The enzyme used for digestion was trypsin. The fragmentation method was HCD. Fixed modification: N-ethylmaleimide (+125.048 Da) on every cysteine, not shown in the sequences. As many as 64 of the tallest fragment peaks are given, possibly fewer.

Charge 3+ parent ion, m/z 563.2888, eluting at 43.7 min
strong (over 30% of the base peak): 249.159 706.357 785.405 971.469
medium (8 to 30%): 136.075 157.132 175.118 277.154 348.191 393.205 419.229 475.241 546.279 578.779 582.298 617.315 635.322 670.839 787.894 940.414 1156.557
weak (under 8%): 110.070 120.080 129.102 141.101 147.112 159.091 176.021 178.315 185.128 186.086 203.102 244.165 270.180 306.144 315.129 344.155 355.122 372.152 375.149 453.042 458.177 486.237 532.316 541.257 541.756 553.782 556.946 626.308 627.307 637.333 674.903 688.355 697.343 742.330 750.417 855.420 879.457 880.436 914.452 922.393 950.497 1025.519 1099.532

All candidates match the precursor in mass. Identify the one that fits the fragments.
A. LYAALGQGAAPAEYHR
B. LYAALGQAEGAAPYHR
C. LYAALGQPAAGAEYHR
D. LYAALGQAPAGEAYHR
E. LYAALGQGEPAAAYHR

The answer is E. Matched fragment ions of the b and y series: 16 for A, 15 for B, 15 for C, 16 for D and 21 for E.

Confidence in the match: almost certain
Matched peaks: 110.070 imm H, 136.075 imm Y, 157.132 internal-AL-CO, 175.118 y1, 185.128 internal-AL, 186.086 internal-GQ, 249.159 a2, 277.154 b2, 306.144 internal-YAA, 315.129 internal-QGE, 348.191 b3, 372.152 internal-GQGE, 393.205 y7 2+, 419.229 b4, 475.241 y3, 486.237 y9 2+, 532.316 b5, 541.257 y10-H2O 2+, 541.756 y10-NH3 2+, 546.279 y4, 578.779 y11 2+, 617.315 y5, 626.308 y12-H2O 2+, 635.322 y12 2+, 670.839 y13 2+, 688.355 y6, 697.343 y14-H2O 2+, 706.357 y14 2+, 785.405 y7, 787.894 y15 2+, 914.452 y8, 971.469 y9, 1099.532 y10, 1156.557 y11